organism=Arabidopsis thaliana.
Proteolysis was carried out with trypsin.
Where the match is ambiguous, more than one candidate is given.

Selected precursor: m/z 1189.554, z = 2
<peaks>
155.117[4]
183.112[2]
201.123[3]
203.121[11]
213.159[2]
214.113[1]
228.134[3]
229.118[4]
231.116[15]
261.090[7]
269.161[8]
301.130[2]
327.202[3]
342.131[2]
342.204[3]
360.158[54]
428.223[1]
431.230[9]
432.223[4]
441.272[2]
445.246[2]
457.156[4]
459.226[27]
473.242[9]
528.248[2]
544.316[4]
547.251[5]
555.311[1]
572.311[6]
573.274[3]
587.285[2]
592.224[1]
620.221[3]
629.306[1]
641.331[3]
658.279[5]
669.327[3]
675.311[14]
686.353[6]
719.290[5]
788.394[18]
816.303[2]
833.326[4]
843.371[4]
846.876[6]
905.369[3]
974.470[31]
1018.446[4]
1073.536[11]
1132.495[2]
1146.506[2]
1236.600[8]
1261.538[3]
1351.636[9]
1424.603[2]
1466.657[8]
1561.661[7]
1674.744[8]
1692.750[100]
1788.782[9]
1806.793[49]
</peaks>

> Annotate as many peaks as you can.
y2: 269.16
y3: 432.22
y4: 547.25
y5: 675.31
y6: 788.39
y7: 974.47
y8: 1073.54
y9: 1236.60
y10: 1351.64
y11: 1466.66
y13: 1692.75
y13^2: 846.88
y14: 1806.79
b2: 231.12
b3: 360.16
b4: 459.23
b5: 572.31
b6: 686.35
y5-NH3: 658.28
y13-H2O: 1674.74
y14-H2O: 1788.78
b6-NH3: 669.33
a2: 203.12
a4: 431.23
a5: 544.32
internal EV-CO: 201.12
internal VI: 213.16
internal IN: 228.13
internal EV: 229.12
internal ME: 261.09
internal YH: 301.13
internal VIN: 327.20
internal PED: 342.13
internal EVI: 342.20
internal PEDD: 457.16
internal MEVI: 473.24
internal PEDDY: 620.22
internal PEDDYV: 719.29

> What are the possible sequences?
VMEVINPEDDYVWIQDYHL
Posterior probability: 99%
Alternative assignments: none found

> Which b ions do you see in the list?
b2, b3, b4, b5 and b6.